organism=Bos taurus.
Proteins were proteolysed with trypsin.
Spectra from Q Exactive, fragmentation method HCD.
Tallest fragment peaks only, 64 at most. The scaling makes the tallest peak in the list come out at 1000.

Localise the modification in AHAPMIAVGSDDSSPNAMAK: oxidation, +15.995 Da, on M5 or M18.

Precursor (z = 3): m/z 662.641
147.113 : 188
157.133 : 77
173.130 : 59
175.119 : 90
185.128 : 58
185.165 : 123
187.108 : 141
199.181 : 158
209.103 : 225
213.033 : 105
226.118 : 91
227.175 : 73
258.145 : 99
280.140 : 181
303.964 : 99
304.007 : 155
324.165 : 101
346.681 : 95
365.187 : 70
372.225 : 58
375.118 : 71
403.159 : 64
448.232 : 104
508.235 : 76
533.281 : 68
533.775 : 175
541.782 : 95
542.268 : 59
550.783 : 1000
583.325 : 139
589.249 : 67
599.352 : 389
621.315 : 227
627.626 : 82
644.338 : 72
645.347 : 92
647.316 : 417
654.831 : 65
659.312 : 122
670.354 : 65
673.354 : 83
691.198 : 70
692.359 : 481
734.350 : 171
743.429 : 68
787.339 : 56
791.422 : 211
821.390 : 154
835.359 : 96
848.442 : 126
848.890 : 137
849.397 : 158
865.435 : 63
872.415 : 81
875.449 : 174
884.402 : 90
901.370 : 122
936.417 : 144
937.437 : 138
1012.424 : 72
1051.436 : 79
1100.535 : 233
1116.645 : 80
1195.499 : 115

The modification is assigned to M18: AHAPMIAVGSDDSSPNAM(+15.99)AK. The site that agrees with b6 at 621.315, y6 at 647.316 and b7 at 692.359 is M18 and not M5.

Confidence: 0.99
Annotation: 147.113 y1 | 365.187 y3 | 647.316 y6 | 324.165 y6^2 | 734.350 y7 | 821.390 y8 | 936.417 y9 | 1051.436 y10 | 1195.499 y12 | 209.103 b2 | 280.140 b3 | 508.235 b5 | 621.315 b6 | 692.359 b7 | 346.681 b7^2 | 791.422 b8 | 848.442 b9 | 372.225 y4-64 | 583.325 y6-64 | 670.354 y7-64 | 872.415 y9-64 | 589.249 y12-18^2 | 375.118 int(GSDD)